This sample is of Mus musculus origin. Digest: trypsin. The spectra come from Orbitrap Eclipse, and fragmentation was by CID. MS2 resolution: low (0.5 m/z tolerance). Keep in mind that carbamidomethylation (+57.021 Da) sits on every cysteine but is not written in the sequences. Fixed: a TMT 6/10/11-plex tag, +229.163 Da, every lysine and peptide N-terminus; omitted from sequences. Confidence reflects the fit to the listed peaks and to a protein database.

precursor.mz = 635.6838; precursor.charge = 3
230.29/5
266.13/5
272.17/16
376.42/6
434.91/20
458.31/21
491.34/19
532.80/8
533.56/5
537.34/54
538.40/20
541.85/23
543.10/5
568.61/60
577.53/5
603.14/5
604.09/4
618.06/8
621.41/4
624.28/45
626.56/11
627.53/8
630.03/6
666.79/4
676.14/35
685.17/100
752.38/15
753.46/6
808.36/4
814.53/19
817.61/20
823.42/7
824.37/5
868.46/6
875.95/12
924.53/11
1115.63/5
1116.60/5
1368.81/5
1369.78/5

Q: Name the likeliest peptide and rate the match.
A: VAPENQLTAQSPPAPR
Certainty: very high, 99%

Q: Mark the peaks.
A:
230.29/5 none
266.13/5 none
272.17/16 y2
376.42/6 none
434.91/20 b6 2+
458.31/21 none
491.34/19 b7 2+
532.80/8 b8-H2O 2+
533.56/5 none
537.34/54 y5
538.40/20 y5 isotope
541.85/23 b8 2+
543.10/5 none
568.61/60 b9-H2O 2+
577.53/5 b9 2+
603.14/5 none
604.09/4 none
618.06/8 none
621.41/4 none
624.28/45 y6
626.56/11 b4
627.53/8 none
630.03/6 none
666.79/4 none
676.14/35 b11-H2O 2+
685.17/100 b11 2+
752.38/15 y7
753.46/6 none
808.36/4 b14-H2O 2+
814.53/19 none
817.61/20 b14 2+
823.42/7 y8
824.37/5 none
868.46/6 b6
875.95/12 none
924.53/11 y9
1115.63/5 none
1116.60/5 none
1368.81/5 b11
1369.78/5 b11 isotope

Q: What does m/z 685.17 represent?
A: m/z 685.17 is assigned as b11 2+, that is, the first 11 residues (VAPENQLTAQS), charge 2+.

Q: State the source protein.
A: Protein ELYS (Ahctf1, Q8CJF7), residues 1782 to 1797.

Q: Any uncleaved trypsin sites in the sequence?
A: No missed cleavages.

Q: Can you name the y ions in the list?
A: y2, y5, y6, y7, y8 and y9.